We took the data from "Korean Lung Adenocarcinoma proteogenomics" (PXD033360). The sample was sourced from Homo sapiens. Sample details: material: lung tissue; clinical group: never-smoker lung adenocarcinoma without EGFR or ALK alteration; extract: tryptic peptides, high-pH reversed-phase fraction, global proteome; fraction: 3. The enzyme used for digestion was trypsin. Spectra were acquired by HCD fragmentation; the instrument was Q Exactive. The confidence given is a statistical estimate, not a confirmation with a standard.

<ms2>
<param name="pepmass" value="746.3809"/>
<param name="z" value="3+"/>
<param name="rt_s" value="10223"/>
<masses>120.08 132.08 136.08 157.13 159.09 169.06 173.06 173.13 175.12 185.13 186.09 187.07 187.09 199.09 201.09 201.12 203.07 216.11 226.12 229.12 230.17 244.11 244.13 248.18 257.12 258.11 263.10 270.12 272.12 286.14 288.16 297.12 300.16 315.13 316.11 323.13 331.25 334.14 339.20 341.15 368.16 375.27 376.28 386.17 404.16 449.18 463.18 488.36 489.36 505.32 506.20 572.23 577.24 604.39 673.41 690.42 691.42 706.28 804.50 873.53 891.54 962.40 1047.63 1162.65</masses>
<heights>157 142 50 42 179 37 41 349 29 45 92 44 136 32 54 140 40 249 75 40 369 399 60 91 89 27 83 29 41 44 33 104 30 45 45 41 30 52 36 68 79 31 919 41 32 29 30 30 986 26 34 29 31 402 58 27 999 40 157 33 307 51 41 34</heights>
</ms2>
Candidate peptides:
1. GWFDAEGQALDGVSISDLK[TMT6plex] [99%]
Precursor error: -0.3 ppm
Intensity explained: 88%
Cleavages seen: 13 of 18
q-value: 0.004
Protein's organism: Homo sapiens
Measured neutral mass: 2236.121 Da
Residues the ladder does not order: G1-W2, F3-D4, G7-A9, G12-V13
Fragment assignments: 376.28 y1+ | 489.36 y2+ | 604.39 y3+ | 691.42 y4+ | 804.50 y5+ | 891.54 y6+ | 1047.63 y8+ | 1162.65 y9+ | 244.11 b2+ | 506.20 b4+ | 577.24 b5+ | 706.28 b6+ | 962.40 b9+ | 673.41 y4-H2O+ | 873.53 y6-H2O+ | 216.11 a2+ | 157.13 int. AL-CO | 173.06 int. DG | 173.13 int. SI-CO | 185.13 int. AL | 186.09 int. GQ | 187.07 int. DA | 201.09 int. AE | 201.12 int. SI | 203.07 int. SD | 226.12 int. GVS-H2O | 229.12 int. LD | 244.13 int. GVS | 257.12 int. GQA | 258.11 int. AEG | 263.10 int. FD | 272.12 int. DGV | 286.14 int. LDG | 288.16 int. SIS | 297.12 int. EGQ-H2O | 300.16 int. ALD | 315.13 int. EGQ | 316.11 int. DAE | 334.14 int. FDA | 386.17 int. AEGQ | 449.18 int. WFD | 463.18 int. FDAE | 120.08 immonium F | 159.09 immonium W | 230.17 tag ion